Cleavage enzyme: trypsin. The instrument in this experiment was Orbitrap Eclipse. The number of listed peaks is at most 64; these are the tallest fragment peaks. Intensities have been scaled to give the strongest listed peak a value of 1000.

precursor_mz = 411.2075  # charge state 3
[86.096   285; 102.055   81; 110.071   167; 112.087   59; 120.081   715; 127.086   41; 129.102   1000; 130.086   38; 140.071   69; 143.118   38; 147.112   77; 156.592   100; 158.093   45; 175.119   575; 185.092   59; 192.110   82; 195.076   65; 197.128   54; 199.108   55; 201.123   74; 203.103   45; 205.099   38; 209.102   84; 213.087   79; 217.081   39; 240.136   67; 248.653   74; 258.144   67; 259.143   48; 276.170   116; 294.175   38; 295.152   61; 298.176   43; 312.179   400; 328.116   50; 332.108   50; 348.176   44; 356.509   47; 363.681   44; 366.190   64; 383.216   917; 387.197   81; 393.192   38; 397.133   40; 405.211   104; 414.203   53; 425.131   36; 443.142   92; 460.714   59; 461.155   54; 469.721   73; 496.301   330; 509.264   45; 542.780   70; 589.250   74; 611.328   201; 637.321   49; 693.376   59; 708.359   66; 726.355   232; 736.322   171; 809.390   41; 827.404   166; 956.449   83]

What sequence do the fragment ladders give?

Neutral precursor mass: 1230.601 Da, from m/z 411.2075 at charge 3+.

y fragments, read from the C-terminus, starting with one water and one proton (19.018):
y1 175.119: +156.101 = R
y2 312.179: +137.060 = H
y3 383.216: +71.037 = A
y4 496.301: +113.085 = L/I
y5 611.328: +115.027 = D
y6 726.355: +115.027 = D
y7 827.404: +101.049 = T
y8 956.449: +129.045 = E
Difference between MH+ and the last y ion: 275.16 = a gap that could be F + K

The b series goes from the N-terminus, and its starting value is a proton (1.007):
b2 276.170: +275.163 = a gap that could be F + K
b3 405.211: +129.041 = E
b? 736.322: +331.111 = residues not identified by this step

Result: {275.163}ETDDLAHR, incomplete where a mass is shown. L is written for L/I.

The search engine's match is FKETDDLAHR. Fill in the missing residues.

FK weighs 275.163, for the gap of 275.163.
The peptide's calculated mass is 1230.599 Da.

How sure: 99%
Peak labels: 175.12 is y1+ +R; 312.18 is y2+ +H; 156.59 is y2++; 383.22 is y3+ +A; 192.11 is y3++; 496.30 is y4+ +L; 248.65 is y4++; 611.33 is y5+ +D; 726.36 is y6+ +D; 363.68 is y6++; 827.40 is y7+ +T; 414.20 is y7++; 956.45 is y8+ +E; 542.78 is y9++ +K; 276.17 is b2+ +FK; 405.21 is b3+ +E; 736.32 is b6+ +TDD; 460.71 is b8++ +LA; 158.09 is y1-NH3+; 295.15 is y2-NH3+; 366.19 is y3-NH3+; 240.14 is y4-NH3++; 809.39 is y7-H2O+; 469.72 is y8-H2O++; 259.14 is b2-NH3+; 387.20 is b3-H2O+; 209.10 is int(AH); 217.08 is int(TD); 258.14 is int(KE); 332.11 is int(TDD); 461.16 is int(ETDD); 86.10 is imm(L/I); 102.06 is imm(E); 110.07 is imm(H); 112.09 is imm(R-NH3); 120.08 is imm(F)